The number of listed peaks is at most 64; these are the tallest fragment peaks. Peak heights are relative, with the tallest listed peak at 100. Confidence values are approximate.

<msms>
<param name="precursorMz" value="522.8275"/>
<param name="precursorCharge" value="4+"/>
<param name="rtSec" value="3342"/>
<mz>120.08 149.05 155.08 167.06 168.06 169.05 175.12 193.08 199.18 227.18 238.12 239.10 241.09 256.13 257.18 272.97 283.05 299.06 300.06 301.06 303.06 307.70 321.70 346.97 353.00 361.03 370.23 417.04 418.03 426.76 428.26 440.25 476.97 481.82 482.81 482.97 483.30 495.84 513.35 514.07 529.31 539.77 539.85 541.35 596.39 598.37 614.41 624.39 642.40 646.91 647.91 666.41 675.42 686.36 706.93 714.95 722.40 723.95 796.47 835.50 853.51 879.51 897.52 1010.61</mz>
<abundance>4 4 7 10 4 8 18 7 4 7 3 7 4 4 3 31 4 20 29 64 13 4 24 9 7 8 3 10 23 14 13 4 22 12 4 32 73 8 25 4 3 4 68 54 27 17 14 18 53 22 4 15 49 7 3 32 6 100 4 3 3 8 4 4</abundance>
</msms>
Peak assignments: {"internal PG": 155.08, "y1": 175.12, "internal IL-CO": 199.18, "internal IL": 227.18, "internal TPG-H2O": 238.12, "internal TPG": 256.13, "b6^2+": 321.70, "b7^2+": 370.23, "y7^2+": 426.76, "b4": 428.26, "b9-H2O^2+": 440.25, "y13^3+": 482.97, "y8^2+": 483.30, "a5": 513.35, "y9^2+": 539.85, "b5": 541.35, "y10^2+": 596.39, "b6-H2O": 624.39, "b6": 642.40, "y11^2+": 646.91, "y13-H2O^2+": 714.95, "y6-NH3": 722.40, "y13^2+": 723.95, "b8": 796.47, "y7-NH3": 835.50, "b9-H2O": 879.51, "b9": 897.52, "b10": 1010.61}
Candidates:
- LRASITPGTILIILTGRHR, probability 0.99
Elemental formula: C93H166N30O24; Calculated mass: 2087.2691 Da; Error: +5.6 ppm; Backbone bonds with an ion: 10 of 18; Protein match: Large ribosomal subunit protein eL6 (RPL6, Q02878); Species: Homo sapiens; Neutral mass: 2087.281 Da

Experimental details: Source organism: Homo sapiens. Protein digestion was performed with trypsin. Precursor fragmentation: HCD.